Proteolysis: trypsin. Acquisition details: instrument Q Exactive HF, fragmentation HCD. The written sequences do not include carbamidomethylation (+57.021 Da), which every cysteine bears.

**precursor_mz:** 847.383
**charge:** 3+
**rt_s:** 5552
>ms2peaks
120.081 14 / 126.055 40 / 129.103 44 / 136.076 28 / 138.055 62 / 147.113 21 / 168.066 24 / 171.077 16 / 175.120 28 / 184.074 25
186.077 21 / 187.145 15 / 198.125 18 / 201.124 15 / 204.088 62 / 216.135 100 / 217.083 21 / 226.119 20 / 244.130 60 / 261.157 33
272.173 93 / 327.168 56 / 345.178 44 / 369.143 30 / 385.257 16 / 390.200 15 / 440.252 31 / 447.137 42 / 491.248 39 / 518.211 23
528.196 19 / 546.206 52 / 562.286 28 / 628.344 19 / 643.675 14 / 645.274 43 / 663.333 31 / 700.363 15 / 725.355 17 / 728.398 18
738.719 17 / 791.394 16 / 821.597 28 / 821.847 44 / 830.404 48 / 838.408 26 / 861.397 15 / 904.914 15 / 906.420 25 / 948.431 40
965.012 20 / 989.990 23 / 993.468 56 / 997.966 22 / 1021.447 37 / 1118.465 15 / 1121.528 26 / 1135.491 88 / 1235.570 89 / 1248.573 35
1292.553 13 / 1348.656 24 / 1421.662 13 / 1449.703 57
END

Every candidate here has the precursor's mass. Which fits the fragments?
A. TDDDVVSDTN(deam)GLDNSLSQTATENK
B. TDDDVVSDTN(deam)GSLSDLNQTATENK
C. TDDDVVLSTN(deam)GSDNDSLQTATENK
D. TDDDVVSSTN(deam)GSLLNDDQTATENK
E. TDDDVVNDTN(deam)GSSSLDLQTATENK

Final answer: D, TDDDVVSSTN(deam)GSLLNDDQTATENK. The counts of b and y ions that match are 14 for A, 14 for B, 14 for C, 20 for D and 13 for E.

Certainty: 95%
Annotated peaks:
m/z 1135.491: y10
m/z 244.130: y2-NH3
m/z 546.206: b5
m/z 129.103: y1-H2O
m/z 645.274: b6
m/z 447.137: b4
m/z 948.431: y18++
m/z 491.248: y4
m/z 1021.447: y9
m/z 1248.573: y11
m/z 261.157: y2
m/z 663.333: y6
m/z 562.286: y5
m/z 906.420: y8
m/z 518.211: a5
m/z 997.966: y19++
m/z 217.083: b2
m/z 147.113: y1
m/z 528.196: b5-H2O
m/z 791.394: y7
m/z 861.397: y16++
m/z 904.914: y17++
m/z 1118.465: y10-NH3
m/z 390.200: y3
m/z 1292.553: b13